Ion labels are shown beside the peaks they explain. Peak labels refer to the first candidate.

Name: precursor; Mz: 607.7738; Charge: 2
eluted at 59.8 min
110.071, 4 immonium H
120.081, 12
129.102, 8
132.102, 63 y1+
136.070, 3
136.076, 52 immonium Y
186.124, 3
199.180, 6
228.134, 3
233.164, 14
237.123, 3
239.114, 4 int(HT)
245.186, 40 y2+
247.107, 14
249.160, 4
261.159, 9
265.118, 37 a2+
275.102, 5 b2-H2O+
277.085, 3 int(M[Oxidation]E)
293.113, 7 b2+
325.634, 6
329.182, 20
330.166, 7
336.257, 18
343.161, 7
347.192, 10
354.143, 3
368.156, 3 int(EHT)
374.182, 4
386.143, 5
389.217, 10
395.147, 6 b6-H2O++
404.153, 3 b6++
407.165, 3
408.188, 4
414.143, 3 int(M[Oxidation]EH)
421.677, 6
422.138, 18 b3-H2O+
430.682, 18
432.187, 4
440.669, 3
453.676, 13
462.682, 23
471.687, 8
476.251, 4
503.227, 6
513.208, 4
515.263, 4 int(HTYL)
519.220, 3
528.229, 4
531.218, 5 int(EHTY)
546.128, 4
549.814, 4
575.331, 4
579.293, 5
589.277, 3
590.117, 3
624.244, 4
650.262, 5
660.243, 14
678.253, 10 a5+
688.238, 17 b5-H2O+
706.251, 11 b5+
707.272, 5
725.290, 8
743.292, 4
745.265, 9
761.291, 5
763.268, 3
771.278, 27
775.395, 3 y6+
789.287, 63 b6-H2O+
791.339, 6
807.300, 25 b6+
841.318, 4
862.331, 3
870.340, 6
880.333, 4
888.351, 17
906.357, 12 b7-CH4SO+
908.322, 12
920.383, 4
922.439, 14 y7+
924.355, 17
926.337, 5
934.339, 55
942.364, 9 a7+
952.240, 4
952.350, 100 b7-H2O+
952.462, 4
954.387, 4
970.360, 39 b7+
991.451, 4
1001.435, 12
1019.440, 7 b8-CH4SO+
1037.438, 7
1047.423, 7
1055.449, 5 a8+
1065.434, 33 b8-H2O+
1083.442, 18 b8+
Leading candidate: EYM[Oxidation]EHTYLI (99%)
Theoretical neutral mass: 1213.5325 Da
Bonds covered: 6 of 8
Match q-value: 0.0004
Source protein: Oxysterol-binding protein-related protein 1 (OSBPL1A, Q9BXW6)
Location: 582-590
Organism: Homo sapiens
Order taken from the database: E1-Y2, E4-H5

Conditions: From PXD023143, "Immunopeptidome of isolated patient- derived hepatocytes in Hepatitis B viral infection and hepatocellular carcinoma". The sample was sourced from Homo sapiens. The sample: extract: HLA-I bound peptides (immunoprecipitation). No digest: the peptides were measured without adding a protease. Instrument = Orbitrap Fusion Lumos; fragmentation = HCD.